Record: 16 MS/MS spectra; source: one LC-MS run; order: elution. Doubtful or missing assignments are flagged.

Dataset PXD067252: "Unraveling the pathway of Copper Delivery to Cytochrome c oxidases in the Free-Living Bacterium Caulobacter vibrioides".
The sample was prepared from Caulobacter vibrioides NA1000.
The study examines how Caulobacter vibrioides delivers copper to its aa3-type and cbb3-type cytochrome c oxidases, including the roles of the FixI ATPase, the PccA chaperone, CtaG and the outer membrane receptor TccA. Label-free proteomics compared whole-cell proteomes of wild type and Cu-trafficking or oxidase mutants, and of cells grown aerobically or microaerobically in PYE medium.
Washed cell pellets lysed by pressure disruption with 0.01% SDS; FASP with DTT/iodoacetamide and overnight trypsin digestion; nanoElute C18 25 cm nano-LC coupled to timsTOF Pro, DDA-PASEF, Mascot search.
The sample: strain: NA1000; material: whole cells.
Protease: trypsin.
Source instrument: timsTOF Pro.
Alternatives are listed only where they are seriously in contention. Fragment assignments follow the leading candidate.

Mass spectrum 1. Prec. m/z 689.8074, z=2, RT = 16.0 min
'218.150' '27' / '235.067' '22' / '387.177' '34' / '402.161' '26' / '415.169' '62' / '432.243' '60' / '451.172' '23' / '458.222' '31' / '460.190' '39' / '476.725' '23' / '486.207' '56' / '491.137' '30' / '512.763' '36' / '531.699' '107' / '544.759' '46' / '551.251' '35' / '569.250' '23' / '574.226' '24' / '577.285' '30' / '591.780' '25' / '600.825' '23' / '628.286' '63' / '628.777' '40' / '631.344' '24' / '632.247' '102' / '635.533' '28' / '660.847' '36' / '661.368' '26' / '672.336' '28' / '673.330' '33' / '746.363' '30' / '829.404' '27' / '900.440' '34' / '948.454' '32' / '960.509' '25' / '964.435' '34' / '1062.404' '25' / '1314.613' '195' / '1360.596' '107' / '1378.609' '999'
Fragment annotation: 218.150 is y2 +AK, 432.243 is y4 +DV, 746.363 is y7 +GQE, 964.435 is y9 +AM(+15.99), 551.251 is y10++ +H, 415.169 is b4, 486.207 is b5 +A, 531.699 is b10++, 829.404 is y8-CH4SO, 900.440 is y9-CH4SO, 387.177 is a4
Best match: YGGHAM(+15.99)GQEDVAK [high, 99%]
Modifications: oxidation on M6
Molecular formula: C57H87N17O21S
Share of listed intensity explained: 19%
Source protein: Acetylglutamate kinase (argB, B8GYF5)

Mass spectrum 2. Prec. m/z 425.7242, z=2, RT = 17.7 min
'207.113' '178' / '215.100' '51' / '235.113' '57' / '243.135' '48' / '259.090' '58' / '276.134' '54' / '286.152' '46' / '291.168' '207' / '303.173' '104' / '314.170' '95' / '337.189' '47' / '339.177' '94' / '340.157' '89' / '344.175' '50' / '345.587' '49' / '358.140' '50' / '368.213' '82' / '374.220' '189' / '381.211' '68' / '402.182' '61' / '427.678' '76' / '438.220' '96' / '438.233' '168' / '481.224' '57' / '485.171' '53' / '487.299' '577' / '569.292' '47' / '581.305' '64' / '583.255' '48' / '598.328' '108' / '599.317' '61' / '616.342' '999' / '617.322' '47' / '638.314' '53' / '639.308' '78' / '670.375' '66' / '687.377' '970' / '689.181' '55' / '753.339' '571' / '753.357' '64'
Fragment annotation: 303.173 is y2 +QR, 487.299 is y4 +LA, 616.342 is y5 +E, 687.377 is y6 +A, 286.152 is y2-NH3, 598.328 is y5-H2O, 599.317 is y5-NH3, 207.113 is a2, 243.135 is internal EL, 314.170 is internal AEL
Best match: YAELAQR [high, 99%]
Modifications: none
Molecular formula: C37H59N11O12
Share of listed intensity explained: 54%
Source protein: Tetratricopeptide repeat family protein (CCNA_01479, A0A0H3C7F9)
Probably mixed in: VDEAFGSK [z=2] - 291.168 is y3, 438.233 is y4, 638.314 is y6, 753.339 is y7

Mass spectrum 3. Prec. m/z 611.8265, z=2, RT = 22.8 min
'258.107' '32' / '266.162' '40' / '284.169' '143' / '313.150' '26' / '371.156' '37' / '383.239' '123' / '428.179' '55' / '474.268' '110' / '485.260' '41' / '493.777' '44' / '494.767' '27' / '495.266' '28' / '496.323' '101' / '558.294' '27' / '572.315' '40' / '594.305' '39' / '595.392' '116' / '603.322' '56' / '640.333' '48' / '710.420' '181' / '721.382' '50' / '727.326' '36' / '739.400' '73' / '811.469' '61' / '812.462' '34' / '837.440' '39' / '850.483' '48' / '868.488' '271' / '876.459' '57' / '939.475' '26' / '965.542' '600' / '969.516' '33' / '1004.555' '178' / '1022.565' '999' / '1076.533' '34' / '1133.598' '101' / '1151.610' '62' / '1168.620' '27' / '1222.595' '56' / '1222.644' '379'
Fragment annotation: 965.542 is y9, 1022.565 is y10 +G, 1151.610 is y11 +E, 258.107 is b3 +AEG, 876.459 is b9, 474.268 is y9-H2O++, 1004.555 is y10-H2O, 1133.598 is y11-H2O, 1222.644 is p
Best match: AEGVFTLSAATR [fairly high, 85%]
Modifications: none
Molecular formula: C53H87N15O18
Share of listed intensity explained: 56%
Source protein: beta-N-acetylhexosaminidase (CA606_17740, A0A290N291)

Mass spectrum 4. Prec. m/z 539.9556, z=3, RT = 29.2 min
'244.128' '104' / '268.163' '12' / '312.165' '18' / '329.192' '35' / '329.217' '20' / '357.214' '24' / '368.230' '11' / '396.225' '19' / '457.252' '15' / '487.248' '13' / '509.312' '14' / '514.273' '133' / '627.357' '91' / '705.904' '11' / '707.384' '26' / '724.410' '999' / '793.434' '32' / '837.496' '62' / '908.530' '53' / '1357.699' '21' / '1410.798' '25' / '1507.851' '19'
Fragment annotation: 793.434 is y7, 1357.699 is y13
Best match: FIGALDAHPADHVVR [low, 60%]
Probably mixed in: TAALPLGQPGR [z=2] - 244.128 is b3, 329.192 is y3, 357.214 is b4, 457.252 is y4, 514.273 is y5, 627.357 is y6, 724.410 is y7, 837.496 is y8, 908.530 is y9

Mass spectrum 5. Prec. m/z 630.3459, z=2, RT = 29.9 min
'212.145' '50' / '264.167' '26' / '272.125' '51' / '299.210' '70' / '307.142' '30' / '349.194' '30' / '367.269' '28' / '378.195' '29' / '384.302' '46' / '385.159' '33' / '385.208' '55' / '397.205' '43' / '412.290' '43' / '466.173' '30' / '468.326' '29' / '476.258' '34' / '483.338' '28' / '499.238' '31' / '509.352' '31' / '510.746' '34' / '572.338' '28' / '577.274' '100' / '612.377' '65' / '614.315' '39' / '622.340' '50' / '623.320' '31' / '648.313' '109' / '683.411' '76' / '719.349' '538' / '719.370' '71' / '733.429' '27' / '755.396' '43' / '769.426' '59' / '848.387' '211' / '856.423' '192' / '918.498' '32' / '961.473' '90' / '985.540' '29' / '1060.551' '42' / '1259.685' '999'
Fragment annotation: 577.274 is y5, 648.313 is y6 +A, 719.349 is y7 +A, 848.387 is y8 +E, 961.473 is y9 +L, 1060.551 is y10 +V, 299.210 is b3 +KAV, 412.290 is b4 +L, 612.377 is b6 +EA, 683.411 is b7 +A, 272.125 is internal EAA, 385.208 is internal LEAA
Best match: KAVLEAAAEAMR [high, 99%]
Modifications: none
Molecular formula: C53H94N16O17S
Share of listed intensity explained: 40%
Source protein: site-specific DNA-methyltransferase (adenine-specific) (CCNA_00869, A0A0H3C6H9)

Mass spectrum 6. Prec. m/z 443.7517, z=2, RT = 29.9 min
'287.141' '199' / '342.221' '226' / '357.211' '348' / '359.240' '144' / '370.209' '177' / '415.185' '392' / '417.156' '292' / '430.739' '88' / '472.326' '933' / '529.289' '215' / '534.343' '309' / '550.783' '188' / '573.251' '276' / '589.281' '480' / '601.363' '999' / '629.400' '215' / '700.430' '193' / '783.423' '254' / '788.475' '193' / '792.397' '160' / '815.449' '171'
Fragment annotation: 359.240 is y3 +LAR, 472.326 is y4 +L, 601.363 is y5 +E, 700.430 is y6 +V, 815.449 is y7 +D, 415.185 is b4
Best match: ADVELLAR [high, 99%]
Modifications: none
Molecular formula: C38H67N11O13
Share of listed intensity explained: 44%
Source protein: Shikimate kinase (aroK, B8H331)

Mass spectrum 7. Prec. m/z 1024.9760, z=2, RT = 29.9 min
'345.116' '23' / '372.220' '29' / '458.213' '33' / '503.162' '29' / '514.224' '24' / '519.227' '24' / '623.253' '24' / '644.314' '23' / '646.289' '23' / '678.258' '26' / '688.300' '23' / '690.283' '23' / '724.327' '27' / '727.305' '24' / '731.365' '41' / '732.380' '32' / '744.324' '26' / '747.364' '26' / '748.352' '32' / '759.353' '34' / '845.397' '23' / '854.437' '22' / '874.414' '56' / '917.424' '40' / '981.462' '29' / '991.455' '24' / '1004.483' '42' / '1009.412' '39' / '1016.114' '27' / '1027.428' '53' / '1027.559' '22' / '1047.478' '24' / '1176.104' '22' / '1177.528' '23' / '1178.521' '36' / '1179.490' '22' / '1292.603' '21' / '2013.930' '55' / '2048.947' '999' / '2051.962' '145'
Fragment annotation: 874.414 is y8, 1177.528 is y11 +MGD, 845.397 is y17++, 917.424 is y19++ +GS, 981.462 is y20++ +Q, 759.353 is b9, 854.437 is b10-H2O, 731.365 is a9, 2048.947 is p
Best match: SQGSGSVGVLMGDPSGGYHTR [fairly high, 90%]
Modifications: none
Molecular formula: C84H133N27O31S
Share of listed intensity explained: 56%
Source protein: LacI-family transcriptional regulator (CCNA_01020, A0A0H3C5A4)

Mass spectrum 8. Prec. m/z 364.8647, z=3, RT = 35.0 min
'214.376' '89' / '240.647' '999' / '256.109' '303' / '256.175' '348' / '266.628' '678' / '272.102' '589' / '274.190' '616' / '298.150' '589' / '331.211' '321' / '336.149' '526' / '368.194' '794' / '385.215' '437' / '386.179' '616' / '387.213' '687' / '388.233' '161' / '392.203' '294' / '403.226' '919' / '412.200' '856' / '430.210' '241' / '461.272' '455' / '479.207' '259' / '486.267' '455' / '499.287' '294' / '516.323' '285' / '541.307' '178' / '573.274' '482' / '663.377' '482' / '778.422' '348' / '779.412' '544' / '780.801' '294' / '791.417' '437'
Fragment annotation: 274.190 is y2 +VR, 403.226 is y3 +E, 516.323 is y4 +L, 663.377 is y5 +F, 778.422 is y6 +D, 430.210 is b3 +WKD, 385.215 is y3-H2O, 499.287 is y4-NH3, 298.150 is b2-NH3, 412.200 is b3-H2O
Best match: WKDFLEVR [high, 99%]
Modifications: none
Molecular formula: C52H77N13O13
Share of listed intensity explained: 35%
Source protein: FAD-linked oxidoreductase (CCNA_01277, A0A0H3C651)

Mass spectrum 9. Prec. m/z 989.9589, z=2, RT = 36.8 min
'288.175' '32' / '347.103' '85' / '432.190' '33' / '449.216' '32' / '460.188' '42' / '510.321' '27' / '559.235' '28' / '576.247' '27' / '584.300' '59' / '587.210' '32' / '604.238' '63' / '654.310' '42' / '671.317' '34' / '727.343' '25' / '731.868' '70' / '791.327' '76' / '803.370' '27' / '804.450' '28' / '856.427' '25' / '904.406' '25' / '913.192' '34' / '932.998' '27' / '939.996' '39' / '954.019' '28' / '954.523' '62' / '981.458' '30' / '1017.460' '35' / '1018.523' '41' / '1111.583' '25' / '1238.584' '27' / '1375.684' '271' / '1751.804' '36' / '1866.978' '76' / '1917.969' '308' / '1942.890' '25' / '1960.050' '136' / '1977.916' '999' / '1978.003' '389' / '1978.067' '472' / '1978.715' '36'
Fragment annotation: 1018.523 is y9, 1375.684 is y12 +PPY, 731.868 is y13++ +S, 347.103 is b3 +C(+57.02)DA, 460.188 is b4 +L, 604.238 is b6 +GS, 432.190 is a4, 576.247 is a6, 981.458 is p-NH3++
Best match: C(+57.02)DALGSPPYSEIDGQLTR [fairly high, 90%]
Modifications: carbamidomethylation on C1
Molecular formula: C83H131N23O31S
Share of listed intensity explained: 17%
Source protein: N-carbamoyl-L-amino acid hydrolase (CCNA_02686, A0A0H3CAG9)

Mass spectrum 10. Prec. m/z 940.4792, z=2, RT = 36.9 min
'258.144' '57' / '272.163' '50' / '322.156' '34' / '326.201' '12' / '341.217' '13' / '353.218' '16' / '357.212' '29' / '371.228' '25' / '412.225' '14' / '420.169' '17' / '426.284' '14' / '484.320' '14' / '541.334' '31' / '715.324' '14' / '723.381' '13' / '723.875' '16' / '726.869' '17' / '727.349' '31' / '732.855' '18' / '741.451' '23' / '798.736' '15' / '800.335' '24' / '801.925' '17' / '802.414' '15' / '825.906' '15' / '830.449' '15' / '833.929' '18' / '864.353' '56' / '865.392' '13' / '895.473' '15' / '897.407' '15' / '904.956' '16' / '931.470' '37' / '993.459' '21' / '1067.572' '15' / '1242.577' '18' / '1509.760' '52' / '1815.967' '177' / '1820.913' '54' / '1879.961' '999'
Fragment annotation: 322.156 is y2 +M(+15.99)R, 864.353 is y7, 1509.760 is y13, 272.163 is b3 +TIG, 371.228 is b4 +V, 484.320 is b5 +L, 541.334 is b6 +G, 741.451 is b8 +VT, 353.218 is b4-H2O, 931.470 is p-H2O++, 1879.961 is p
Best match: TIGVLGVTFKPNTDDM(+15.99)R [fairly high, 90%]
Modifications: oxidation on M16
Molecular formula: C81H134N22O27S
Share of listed intensity explained: 65%

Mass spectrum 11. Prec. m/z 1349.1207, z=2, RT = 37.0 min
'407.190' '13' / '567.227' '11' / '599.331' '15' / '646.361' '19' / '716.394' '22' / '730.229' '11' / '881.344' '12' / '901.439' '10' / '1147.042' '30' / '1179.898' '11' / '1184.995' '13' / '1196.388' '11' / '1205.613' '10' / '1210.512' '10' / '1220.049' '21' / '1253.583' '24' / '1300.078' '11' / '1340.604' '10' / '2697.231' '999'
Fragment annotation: 716.394 is y8, 407.190 is b4, 567.227 is b5 +C(+57.02), 881.344 is b9, 1340.604 is p-NH3++, 2697.231 is p
Best match: TTGFC(+57.02)AGADLGELGGGGGM(+15.99)AGGAAGGEAALK [low, 60%]

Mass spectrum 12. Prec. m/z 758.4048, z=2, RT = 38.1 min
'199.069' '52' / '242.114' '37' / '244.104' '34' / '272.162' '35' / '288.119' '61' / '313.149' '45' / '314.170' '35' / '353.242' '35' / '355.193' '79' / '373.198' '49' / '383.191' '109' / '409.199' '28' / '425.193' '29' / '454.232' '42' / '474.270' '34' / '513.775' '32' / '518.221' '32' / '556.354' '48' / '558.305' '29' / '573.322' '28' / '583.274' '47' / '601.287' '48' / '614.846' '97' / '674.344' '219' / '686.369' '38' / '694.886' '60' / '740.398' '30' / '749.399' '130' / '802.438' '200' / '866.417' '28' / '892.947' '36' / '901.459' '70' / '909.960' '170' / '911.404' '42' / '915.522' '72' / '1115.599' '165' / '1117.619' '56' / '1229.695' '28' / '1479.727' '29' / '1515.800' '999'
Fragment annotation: 474.270 is y4, 674.344 is y6 +AE, 802.438 is y7 +K, 915.522 is y8 +L, 1115.599 is y10 +AE, 558.305 is y10++, 614.846 is y11++ +L, 288.119 is b3 +ESA, 601.287 is b6 +LAE, 513.775 is y9-H2O++, 199.069 is b2-H2O, 383.191 is b4-H2O, 454.232 is b5-H2O, 583.274 is b6-H2O, 749.399 is p-H2O++, 1515.800 is p, 272.162 is internal SAL, 314.170 is internal LAE
Best match: ESALAELKAELGER [fairly high, 90%]
Modifications: none
Molecular formula: C64H110N18O24
Share of listed intensity explained: 70%
Source protein: 3-oxoacyl-[acyl-carrier-protein] reductase (CCNA_01747, A0A0H3C8Q3)

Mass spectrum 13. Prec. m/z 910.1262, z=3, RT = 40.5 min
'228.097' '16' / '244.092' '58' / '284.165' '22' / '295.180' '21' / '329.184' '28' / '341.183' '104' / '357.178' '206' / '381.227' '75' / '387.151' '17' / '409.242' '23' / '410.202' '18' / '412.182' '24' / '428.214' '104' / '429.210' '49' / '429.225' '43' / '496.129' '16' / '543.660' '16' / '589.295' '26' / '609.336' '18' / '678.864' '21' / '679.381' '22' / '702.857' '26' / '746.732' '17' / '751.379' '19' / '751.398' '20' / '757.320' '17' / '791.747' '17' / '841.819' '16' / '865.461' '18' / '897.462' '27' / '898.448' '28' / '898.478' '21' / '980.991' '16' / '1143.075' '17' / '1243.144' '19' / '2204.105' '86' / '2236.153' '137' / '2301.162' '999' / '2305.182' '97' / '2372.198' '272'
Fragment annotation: 381.227 is y3 +PHK, 897.462 is y8, 2204.105 is y20, 2301.162 is y21 +P, 2372.198 is y22 +A, 1243.144 is y23++ +I, 244.092 is b2 +DQ, 357.178 is b3 +I, 428.214 is b4 +A, 410.202 is b4-H2O, 329.184 is a3
Best match: DQIAPPTINLDNPDVEVAM(+15.99)NLAPHK [fairly high, 90%]
Modifications: oxidation on M19
Molecular formula: C118H190N32O40S
Share of listed intensity explained: 68%
Source protein: 3-oxoacyl-[acyl-carrier-protein] synthase 2 (CCNA_01750, A0A0H3CA77)

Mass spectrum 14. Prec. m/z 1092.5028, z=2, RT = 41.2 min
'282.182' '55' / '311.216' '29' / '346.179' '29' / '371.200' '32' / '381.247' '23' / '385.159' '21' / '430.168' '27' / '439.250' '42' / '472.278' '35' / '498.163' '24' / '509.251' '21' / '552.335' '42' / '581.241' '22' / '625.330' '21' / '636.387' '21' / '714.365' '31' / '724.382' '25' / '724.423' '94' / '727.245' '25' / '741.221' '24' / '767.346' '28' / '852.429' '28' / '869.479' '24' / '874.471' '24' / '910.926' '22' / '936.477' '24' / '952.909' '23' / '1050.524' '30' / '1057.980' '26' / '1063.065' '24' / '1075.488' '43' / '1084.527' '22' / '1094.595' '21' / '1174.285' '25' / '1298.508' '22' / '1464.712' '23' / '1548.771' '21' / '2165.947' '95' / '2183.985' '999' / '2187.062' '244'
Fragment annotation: 346.179 is y4, 509.251 is y5 +Y, 767.346 is y7 +EE, 282.182 is b3 +APL, 381.247 is b4 +V, 724.423 is b7 +ELT, 869.479 is b8-H2O, 2183.985 is p
Best match: APLVELTYNWDDEEYGGGR [fairly high, 90%]
Modifications: none
Molecular formula: C97H138N24O34
Share of listed intensity explained: 53%
Source protein: Lactoylglutathione lyase (CCNA_01375, A0A0H3C7Y0)

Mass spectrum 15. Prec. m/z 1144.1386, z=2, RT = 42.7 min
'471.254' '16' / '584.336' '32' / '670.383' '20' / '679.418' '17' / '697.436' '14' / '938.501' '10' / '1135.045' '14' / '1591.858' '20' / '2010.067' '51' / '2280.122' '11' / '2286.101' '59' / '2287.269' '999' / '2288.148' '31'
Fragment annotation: 670.383 is y6, 471.254 is b5, 584.336 is b6 +I, 697.436 is b7 +I, 679.418 is b7-H2O, 2287.269 is p
Best match: SLGNVIIPHELLETTPGEVIR [low, 60%]

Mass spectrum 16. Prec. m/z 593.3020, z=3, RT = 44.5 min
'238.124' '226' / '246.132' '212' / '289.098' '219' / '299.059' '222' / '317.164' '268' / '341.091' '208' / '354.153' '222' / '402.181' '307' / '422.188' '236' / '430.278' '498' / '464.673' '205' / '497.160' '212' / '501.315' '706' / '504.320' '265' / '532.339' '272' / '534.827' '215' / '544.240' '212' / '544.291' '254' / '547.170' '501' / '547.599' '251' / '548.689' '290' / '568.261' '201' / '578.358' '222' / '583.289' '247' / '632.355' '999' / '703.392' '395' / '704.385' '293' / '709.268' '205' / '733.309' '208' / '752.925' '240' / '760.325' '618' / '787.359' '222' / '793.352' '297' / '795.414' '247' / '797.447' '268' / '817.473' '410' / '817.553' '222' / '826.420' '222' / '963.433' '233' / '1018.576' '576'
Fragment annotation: 430.278 is y4, 501.315 is y5 +A, 632.355 is y6 +M, 703.392 is y7 +A, 1018.576 is y10 +TTL, 760.325 is b8, 289.098 is internal C(+57.02)GA, 402.181 is internal ALC(+57.02)G
Best match: TDAALC(+57.02)GATTLAMAALAR [fairly high, 90%]
Modifications: carbamidomethylation on C6
Molecular formula: C73H128N22O25S2
Share of listed intensity explained: 35%
Source protein: Glucosyltransferase (CCNA_00501, A0A0H3C602)